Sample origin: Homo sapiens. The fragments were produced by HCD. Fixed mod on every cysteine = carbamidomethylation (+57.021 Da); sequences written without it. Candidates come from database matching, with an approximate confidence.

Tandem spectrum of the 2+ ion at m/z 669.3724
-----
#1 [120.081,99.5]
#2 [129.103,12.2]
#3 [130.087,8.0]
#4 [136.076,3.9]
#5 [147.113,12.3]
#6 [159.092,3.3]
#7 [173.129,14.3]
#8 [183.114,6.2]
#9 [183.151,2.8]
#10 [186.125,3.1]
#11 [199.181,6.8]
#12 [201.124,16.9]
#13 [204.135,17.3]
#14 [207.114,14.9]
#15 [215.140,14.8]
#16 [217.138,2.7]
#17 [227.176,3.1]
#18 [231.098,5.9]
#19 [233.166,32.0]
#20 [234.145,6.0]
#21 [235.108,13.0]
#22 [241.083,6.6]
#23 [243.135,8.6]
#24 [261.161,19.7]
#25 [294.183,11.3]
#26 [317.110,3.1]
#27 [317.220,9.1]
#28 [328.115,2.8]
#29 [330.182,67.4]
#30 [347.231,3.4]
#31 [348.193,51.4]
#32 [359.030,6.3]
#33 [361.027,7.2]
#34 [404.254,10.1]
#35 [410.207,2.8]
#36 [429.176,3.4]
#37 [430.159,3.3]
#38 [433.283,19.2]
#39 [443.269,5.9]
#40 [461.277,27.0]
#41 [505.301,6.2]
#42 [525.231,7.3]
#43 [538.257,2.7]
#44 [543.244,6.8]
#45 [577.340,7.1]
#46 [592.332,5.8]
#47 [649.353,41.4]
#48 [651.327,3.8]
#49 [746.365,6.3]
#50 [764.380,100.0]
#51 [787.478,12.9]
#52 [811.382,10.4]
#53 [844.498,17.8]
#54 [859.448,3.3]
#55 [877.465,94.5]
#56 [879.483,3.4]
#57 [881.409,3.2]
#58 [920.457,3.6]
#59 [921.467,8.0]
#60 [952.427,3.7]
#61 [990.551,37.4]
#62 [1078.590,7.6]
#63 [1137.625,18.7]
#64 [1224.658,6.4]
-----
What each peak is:
y8+	764.380
imm(F)	120.081
y9+	877.465
b3-H2O+	330.182
b3+	348.193
y7+	649.353
y10+	990.551
int FL-CO	233.166
b4+	461.277
int FL	261.161
a4+	433.283
y11+	1137.625
y2+	204.135
b2+	201.124
int SF-CO	207.114
a2+	173.129
int SF	235.108
y1+	147.113
y1-H2O+	129.103
y4+	404.254
y3+	317.220
y1-NH3+	130.087
int LI-CO	199.181
y12+	1224.658
y8-H2O+	746.365
y5+	505.301
b2-H2O+	183.114
b4-H2O+	443.269
y6+	592.332
y9-H2O+	859.448
int LI	227.176
y2-H2O+	186.125
Possible identities:
1. LSFLIDGSTSIGK (99%)
Modified residues: none
Chemical formula: C60H100N14O20
Intensity explained: 80%
Backbone bonds with an ion: 12 of 12
Protein's organism: Homo sapiens
Neutral mass: 1336.730 Da